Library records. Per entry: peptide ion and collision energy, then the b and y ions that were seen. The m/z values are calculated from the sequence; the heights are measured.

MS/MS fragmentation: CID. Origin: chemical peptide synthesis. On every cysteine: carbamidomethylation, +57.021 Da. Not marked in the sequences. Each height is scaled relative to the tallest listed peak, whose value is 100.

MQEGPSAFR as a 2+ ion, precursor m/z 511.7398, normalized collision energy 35
175.119 1 y1
240.632 1 y4^2
260.106 36 b2
289.158 1 y5^2
317.669 1 y6^2
322.187 5 y2
382.190 1 y7^2
389.149 21 b3
393.224 3 y3
446.170 19 b4
446.220 19 y8^2
480.257 1 y4
543.223 1 b5
577.309 18 y5
630.255 1 b6
634.331 41 y6
701.292 2 b7
763.373 100 y7
848.361 2 b8
891.432 6 y8

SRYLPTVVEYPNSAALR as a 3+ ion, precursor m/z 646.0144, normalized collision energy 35
204.106 1 b3^2
244.140 1 b2
259.158 1 y5^2
288.203 3 y2
309.174 1 b5^2
316.180 1 y6^2
359.240 6 y3
364.706 17 y7^2
407.204 1 b3
409.232 8 b7^2
430.277 4 y4
446.238 20 y8^2
458.766 16 b8^2
510.759 4 y9^2
517.309 5 y5
520.288 4 b4
523.287 54 b9^2
560.293 14 y10^2
604.819 87 b10^2
609.828 3 y11^2
617.341 2 b5
631.352 13 y6
653.346 1 b11^2
660.351 1 y12^2
708.878 2 y13^2
710.367 5 b12^2
718.388 4 b6
728.405 100 y7
753.883 2 b13^2
765.420 1 y14^2
789.402 10 b14^2
817.457 21 b7
824.920 8 b15^2
846.951 2 y15^2
881.462 11 b16^2
891.468 33 y8
916.525 10 b8
925.002 1 y16^2
1020.511 14 y9
1045.568 23 b9
1119.579 3 y10
1208.631 7 b10
1218.648 1 y11
1319.695 1 y12

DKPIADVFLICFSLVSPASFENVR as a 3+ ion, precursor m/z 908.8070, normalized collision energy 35
263.155 1 b5^2
274.187 1 y2
332.674 1 y5^2
341.182 1 b3
376.190 1 y6^2
388.230 2 y3
443.737 1 b8^2
454.266 1 b4
460.235 8 y8^2
500.279 1 b9^2
503.751 9 y9^2
517.273 4 y4
525.303 3 b5
553.285 3 y10^2
556.821 1 b10^2
636.836 3 b11^2
640.330 3 b6
653.344 3 y12^2
664.341 8 y5
710.371 3 b12^2
726.878 3 y13^2
739.398 7 b7
751.373 13 y6
753.887 6 b13^2
806.893 15 y14^2
810.429 23 b14^2
822.410 5 y7
859.963 60 b15^2
863.435 10 y15^2
886.467 8 b8
903.479 1 b16^2
919.463 80 y8
987.524 6 b18^2
993.511 1 y17^2
999.551 8 b9
1006.495 100 y9
1031.040 3 b19^2
1100.559 1 y19^2
1105.564 45 y10
1112.635 16 b10
1136.078 2 y20^2
1192.620 1 y21^2
1218.648 12 y11
1226.117 1 b22^2
1272.666 2 b11
1305.680 6 y12
1419.734 3 b12
1452.748 2 y13
1506.766 1 b13
1612.779 1 y14
1619.850 2 b14
1718.919 3 b15
1725.863 1 y15
1805.951 2 b16